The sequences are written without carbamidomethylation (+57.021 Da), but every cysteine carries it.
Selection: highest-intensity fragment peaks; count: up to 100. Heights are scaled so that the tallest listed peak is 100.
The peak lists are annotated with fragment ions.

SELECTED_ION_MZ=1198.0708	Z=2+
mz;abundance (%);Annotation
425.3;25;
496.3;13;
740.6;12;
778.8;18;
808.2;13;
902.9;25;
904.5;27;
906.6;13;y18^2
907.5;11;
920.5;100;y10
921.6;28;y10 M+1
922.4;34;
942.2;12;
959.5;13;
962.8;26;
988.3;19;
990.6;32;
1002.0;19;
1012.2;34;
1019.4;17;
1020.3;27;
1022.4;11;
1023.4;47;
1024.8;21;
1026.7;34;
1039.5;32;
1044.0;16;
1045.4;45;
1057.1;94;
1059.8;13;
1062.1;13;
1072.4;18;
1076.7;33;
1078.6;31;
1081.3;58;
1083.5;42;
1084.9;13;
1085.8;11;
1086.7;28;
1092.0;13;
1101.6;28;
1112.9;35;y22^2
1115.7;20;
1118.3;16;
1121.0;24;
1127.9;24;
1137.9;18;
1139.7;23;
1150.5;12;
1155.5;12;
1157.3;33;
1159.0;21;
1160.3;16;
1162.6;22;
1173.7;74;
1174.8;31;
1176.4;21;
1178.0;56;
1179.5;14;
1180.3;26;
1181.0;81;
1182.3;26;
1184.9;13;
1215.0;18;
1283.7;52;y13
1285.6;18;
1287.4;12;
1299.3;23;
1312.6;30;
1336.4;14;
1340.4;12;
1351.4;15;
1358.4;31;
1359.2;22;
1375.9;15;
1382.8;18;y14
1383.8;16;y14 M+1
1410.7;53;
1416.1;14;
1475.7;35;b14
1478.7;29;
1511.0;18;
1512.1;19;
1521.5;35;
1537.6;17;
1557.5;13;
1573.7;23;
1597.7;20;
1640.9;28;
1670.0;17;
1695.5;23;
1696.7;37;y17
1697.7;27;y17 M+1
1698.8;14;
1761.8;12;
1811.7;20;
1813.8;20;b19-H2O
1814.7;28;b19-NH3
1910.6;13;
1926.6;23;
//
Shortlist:
1. VAAQVDDGPCVTYVGNGGAGNFVK	strong, 90%
Modifications: only the fixed ones
Chemical formula: C103H159N29O35S
Calculated monoisotopic mass: 2394.1274 Da
Error: -0.2 ppm
Explained intensity: 16%
Cleavages seen: 6 of 23
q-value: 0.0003
Protein match: 6-phosphogluconate dehydrogenase, decarboxylating (KP509_22G077800, A0A8T2S9H1)
Protein's organism: Ceratopteris richardii
Precursor neutral mass: 2394.127 Da
Stretches of unproven order: V1-A2, A3-D6, G8-C10, T12-V14, G15-K24

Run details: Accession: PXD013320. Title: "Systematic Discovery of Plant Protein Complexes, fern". Species sampled: Ceratopteris richardii. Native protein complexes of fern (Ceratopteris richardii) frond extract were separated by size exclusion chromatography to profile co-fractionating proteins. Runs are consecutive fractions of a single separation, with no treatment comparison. The sample: run type: fraction series; material: frond extract; extract: native extract, size exclusion chromatography. Proteolytic enzyme: trypsin. MS/MS acquired on Orbitrap Fusion. MS2 resolution: low (0.5 m/z tolerance).